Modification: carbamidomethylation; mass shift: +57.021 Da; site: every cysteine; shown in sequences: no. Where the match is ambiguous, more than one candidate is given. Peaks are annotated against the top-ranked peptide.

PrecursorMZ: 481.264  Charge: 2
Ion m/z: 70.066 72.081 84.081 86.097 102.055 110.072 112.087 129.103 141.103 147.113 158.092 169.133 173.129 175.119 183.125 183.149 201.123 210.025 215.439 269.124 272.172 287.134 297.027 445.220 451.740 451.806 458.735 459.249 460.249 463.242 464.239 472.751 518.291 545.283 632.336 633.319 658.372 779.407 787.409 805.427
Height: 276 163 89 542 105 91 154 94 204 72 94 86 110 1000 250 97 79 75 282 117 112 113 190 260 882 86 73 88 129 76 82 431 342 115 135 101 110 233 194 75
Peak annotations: y1 at 175.119 | y4 at 518.291 | y5 at 632.336 | y6 at 779.407 | b1 at 183.125 | b4 at 545.283 | b5 at 658.372 | b6 at 787.409 | y1-NH3 at 158.092 | y2-NH3 at 287.134 | parent-NH3^2 at 472.751 | imm. L/I at 86.097 | imm. E at 102.055 | imm. R-NH3 at 112.087
Match: (+26)-RFNTIER 0.80

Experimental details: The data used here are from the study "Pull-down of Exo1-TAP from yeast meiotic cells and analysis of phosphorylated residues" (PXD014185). The origin of the sample is Saccharomyces cerevisiae. TAP pull-down on IgG magnetic beads with benzonase, SDS-PAGE, Exo1-TAP band excised, in-gel trypsin/LysC digestion; nanoLC C18 91 min gradient, Q Exactive HF-X, top20 HCD DDA. Experimental condition: strain: VBD2070; material: meiotic cells; genotype: ndt80 deletion, Exo1-TAP, inducible CDC5; treatment: CDC5 induction; time: 8 h 15 min in meiosis (1 h 15 min after CDC5 induction); medium: sporulation medium; extract: Exo1-TAP pull-down, excised gel band. Protein digestion was performed with trypsin. MS instrument: Q Exactive HF-X | fragmentation: HCD.